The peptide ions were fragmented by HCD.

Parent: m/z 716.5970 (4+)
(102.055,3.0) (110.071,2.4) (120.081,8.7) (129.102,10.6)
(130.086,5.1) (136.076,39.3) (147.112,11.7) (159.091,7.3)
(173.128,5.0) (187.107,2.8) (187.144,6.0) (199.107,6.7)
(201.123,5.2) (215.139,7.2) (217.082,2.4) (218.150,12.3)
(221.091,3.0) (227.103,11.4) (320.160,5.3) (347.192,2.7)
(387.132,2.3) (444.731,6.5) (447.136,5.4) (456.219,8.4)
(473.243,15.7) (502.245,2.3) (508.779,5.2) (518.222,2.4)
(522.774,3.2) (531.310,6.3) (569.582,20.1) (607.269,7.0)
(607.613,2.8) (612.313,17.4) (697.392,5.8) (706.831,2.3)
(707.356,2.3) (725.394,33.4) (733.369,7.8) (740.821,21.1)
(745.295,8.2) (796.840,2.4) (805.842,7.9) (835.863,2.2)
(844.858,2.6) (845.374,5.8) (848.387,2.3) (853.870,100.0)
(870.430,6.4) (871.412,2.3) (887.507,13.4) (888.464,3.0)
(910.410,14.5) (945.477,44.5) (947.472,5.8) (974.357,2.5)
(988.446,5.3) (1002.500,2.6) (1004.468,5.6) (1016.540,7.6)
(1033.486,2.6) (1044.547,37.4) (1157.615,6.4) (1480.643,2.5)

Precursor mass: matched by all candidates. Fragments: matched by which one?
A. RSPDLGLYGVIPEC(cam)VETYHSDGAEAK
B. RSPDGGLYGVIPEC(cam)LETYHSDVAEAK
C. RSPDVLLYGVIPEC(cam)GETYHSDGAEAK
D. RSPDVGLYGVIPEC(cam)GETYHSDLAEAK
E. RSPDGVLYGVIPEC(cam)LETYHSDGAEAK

D, i.e. RSPDVGLYGVIPEC(cam)GETYHSDLAEAK.

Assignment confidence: 0.99
What each peak is: 102.055 (immonium E); 110.071 (immonium H); 129.102 (y1-H2O); 130.086 (y1-NH3); 136.076 (immonium Y); 147.112 (y1); 199.107 (int. PE-CO); 201.123 (y2-NH3); 218.150 (y2); 221.091 (int. YG); 227.103 (int. PE); 320.160 (int. YGV); 347.192 (y3); 387.132 (int. PEC(cam)); 444.731 (b8^2); 456.219 (b4); 473.243 (b9^2); 522.774 (b10^2); 531.310 (y5); 569.582 (y15^3); 607.269 (y16^3); 612.313 (b6); 725.394 (b7); 733.369 (y7); 740.821 (y13^2); 796.840 (y14-NH3^2); 844.858 (y15-H2O^2); 853.870 (y15^2); 870.430 (y8); 888.464 (b8); 910.410 (y16^2); 945.477 (b9); 988.446 (y18^2); 1033.486 (y9); 1044.547 (b10); 1157.615 (b11); 1480.643 (y13)